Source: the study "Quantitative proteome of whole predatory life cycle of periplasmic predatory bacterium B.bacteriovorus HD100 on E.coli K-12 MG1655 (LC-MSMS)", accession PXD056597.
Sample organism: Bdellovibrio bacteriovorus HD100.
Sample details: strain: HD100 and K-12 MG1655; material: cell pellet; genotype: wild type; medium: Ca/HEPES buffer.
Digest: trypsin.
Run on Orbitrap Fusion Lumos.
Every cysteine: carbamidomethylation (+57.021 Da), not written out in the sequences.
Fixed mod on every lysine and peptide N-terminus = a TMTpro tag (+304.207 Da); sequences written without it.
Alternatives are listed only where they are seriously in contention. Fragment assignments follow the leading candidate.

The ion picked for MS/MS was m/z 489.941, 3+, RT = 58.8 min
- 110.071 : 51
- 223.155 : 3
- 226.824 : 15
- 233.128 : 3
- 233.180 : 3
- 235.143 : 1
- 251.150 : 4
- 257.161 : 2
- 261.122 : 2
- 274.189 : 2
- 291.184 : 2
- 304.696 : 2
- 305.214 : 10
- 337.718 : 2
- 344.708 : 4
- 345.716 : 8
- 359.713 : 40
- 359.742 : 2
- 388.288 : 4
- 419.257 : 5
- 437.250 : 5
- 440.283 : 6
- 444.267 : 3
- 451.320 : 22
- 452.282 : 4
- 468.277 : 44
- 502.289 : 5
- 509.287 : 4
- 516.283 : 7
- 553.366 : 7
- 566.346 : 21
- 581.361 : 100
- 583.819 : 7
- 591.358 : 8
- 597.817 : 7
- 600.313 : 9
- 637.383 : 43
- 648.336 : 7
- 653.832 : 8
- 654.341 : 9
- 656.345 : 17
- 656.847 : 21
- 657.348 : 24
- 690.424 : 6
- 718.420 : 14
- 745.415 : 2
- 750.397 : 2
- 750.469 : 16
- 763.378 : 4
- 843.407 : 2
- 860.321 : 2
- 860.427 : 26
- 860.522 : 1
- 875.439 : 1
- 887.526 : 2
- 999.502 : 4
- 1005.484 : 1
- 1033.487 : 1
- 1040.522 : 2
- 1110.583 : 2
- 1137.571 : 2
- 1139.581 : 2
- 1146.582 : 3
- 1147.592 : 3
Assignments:
m/z 274.189: y2 +VR
m/z 437.250: y3 +Y
m/z 600.313: y4 +Y
m/z 763.378: y5 +Y
m/z 860.427: y6 +P
m/z 452.282: b1 +F
m/z 304.696: b2²⁺ +R
m/z 516.283: b5²⁺ +PYY
m/z 597.817: b6²⁺ +Y
m/z 257.161: y2-NH3
m/z 843.407: y6-NH3
m/z 999.502: y7-NH3
m/z 591.358: b2-NH3
m/z 344.708: b3-NH3²⁺
m/z 305.214: cleaved tag
Top candidate: FRPYYYVR
Certainty: strong, 90%
Mods: only the fixed ones | Share of listed intensity explained: 15% | Bond coverage: 6 of 7 | Protein match: Lipoprotein (Bd0735, Q6MPV5) | Protein positions: 134-141 | Organism: Bdellovibrio bacteriovorus | Precursor neutral mass: 1466.801 Da
Likely co-fragmented peptide: YLHLADK [z=3] - y1 451.320, y2 566.346, b2 581.361, y3 637.383, b3 718.420, y4 750.469, y5 887.526